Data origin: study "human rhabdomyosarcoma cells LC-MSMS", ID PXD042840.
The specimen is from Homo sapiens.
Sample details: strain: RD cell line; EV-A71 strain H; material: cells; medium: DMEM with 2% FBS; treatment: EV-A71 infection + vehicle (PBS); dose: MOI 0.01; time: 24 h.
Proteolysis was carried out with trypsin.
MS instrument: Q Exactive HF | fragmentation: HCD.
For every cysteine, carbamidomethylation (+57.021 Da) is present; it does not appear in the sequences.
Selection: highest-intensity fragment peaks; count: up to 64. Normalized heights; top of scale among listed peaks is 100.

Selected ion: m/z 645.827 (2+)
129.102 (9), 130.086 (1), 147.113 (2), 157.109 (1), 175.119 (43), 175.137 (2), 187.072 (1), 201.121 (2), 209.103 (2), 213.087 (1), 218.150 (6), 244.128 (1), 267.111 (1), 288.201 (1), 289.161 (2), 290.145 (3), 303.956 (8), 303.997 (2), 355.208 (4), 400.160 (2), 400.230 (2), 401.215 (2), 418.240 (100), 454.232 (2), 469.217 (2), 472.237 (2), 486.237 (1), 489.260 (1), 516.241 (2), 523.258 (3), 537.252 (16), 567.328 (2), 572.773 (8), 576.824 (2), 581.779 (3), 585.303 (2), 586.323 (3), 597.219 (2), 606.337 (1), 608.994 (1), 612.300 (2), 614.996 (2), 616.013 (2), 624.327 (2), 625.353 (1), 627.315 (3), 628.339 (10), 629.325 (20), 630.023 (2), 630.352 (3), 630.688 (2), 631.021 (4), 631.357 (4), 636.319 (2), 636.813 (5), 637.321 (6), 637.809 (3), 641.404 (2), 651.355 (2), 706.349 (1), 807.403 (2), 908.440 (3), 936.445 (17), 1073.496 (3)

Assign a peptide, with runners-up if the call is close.
RDAVTYTEHAK
Probability correct: 99%
Alternative assignments: nothing close

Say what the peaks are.
936.445 b8; 537.252 b9++; 129.102 y1-H2O; 572.773 b10++; 637.321 prec-NH3++; 218.150 y2; 636.813 prec-H2O++; 355.208 y3; 1073.496 b9; 908.440 a8; 147.113 y1; 807.403 b7; 201.121 y2-NH3; 585.303 y5; 706.349 b6; 130.086 y1-NH3

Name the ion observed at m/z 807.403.
The peak at m/z 807.403 is the ion b7, which here means the first 7 residues (RDAVTYT), charge 1+.

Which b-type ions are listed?
b6, b7, b8, b9 and b10.

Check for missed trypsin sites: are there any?
1 (after R1).

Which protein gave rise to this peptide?
Histone H4 (H4C1, P62805), residues 68 to 78.